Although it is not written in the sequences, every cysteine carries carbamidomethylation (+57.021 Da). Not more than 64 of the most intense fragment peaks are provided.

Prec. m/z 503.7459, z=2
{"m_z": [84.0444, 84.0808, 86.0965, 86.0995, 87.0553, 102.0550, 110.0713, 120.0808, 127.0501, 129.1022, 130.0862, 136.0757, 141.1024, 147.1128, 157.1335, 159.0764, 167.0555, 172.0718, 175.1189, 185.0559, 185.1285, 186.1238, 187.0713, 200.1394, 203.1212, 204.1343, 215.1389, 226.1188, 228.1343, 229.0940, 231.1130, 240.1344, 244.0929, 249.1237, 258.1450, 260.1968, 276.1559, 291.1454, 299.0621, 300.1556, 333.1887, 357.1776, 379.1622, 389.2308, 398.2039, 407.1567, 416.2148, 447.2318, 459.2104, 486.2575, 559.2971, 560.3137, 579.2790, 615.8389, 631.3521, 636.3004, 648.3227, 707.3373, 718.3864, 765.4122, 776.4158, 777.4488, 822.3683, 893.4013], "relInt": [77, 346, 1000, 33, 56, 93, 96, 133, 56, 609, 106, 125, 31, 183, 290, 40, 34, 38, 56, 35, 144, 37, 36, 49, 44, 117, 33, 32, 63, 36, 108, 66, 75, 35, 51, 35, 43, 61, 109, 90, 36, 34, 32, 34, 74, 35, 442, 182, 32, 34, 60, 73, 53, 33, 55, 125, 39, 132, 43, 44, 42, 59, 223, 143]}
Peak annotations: 84.0808 -> K-NH3 immonium, 86.0965 -> L/I immonium, 129.1022 -> y(1)-H2O, 130.0862 -> y(1)-NH3, 136.0757 -> Y immonium, 147.1128 -> y(1), 157.1335 -> a(2), 159.0764 -> internal AD-CO, 185.1285 -> b(2), 186.1238 -> y(2)-H2O, 187.0713 -> internal AD, 204.1343 -> y(2), 244.0929 -> internal DAG, 300.1556 -> b(3), 398.2039 -> y(4)-H2O, 407.1567 -> internal DAGY, 416.2148 -> y(4), 579.2790 -> y(5), 636.3004 -> y(6), 707.3373 -> y(7), 822.3683 -> y(8), 893.4013 -> y(9)
Sequences that fit:
#1 LADAGYPN(+0.98)GK - 99%
PTMs: deamidation on N8 | Molecular formula: C44H67N11O16 | Theoretical neutral mass: 1005.4767 Da | Mass error: +0.5 ppm | Backbone bonds with an ion: 8 of 9 | Observed mass: 1005.477 Da

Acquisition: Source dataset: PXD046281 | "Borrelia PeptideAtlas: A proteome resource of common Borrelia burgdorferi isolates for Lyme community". Organism: Borreliella burgdorferi. The sample: run type: fraction series; strain: B31-5A4; extract: total proteome, high pH reversed-phase fractionation; fraction: fraction 8.